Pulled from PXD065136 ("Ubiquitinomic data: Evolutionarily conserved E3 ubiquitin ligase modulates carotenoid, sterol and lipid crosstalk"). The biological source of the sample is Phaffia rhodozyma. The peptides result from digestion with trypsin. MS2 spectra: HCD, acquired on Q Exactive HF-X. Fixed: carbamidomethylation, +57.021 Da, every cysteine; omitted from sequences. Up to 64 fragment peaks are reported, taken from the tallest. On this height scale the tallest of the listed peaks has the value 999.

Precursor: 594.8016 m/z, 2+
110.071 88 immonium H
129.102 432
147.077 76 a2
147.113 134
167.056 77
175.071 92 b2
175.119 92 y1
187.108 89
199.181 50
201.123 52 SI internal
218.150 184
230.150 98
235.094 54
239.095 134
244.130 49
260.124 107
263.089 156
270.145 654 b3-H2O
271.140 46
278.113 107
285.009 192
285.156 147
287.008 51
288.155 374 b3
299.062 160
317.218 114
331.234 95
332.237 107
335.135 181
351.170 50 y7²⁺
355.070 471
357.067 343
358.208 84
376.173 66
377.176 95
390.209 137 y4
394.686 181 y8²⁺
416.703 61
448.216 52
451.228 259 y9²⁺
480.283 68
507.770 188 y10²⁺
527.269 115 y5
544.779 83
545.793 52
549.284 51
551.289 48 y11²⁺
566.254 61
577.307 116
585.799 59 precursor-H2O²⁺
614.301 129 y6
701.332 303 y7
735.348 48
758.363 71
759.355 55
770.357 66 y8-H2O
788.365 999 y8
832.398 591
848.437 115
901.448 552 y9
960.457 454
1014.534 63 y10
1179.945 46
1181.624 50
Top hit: SSILSSSHSAGR [0.99]
PTMs: none | Precursor error: -0.7 ppm | Bond coverage: 9 of 11 | Source protein: Myosin 5 (A0A0F7SR07) | Species: Phaffia rhodozyma | Neutral mass: 1187.589 Da | Order not fixed by the main ion series: S9-G11
Further peaks fit a co-eluting peptide: TKGAPGEGMVSR, charge 2, m/z 595.30; its peaks: 230.150 b2, 358.208 b4, 549.284 y5, 735.348 y7, 832.398 y8, 960.457 y10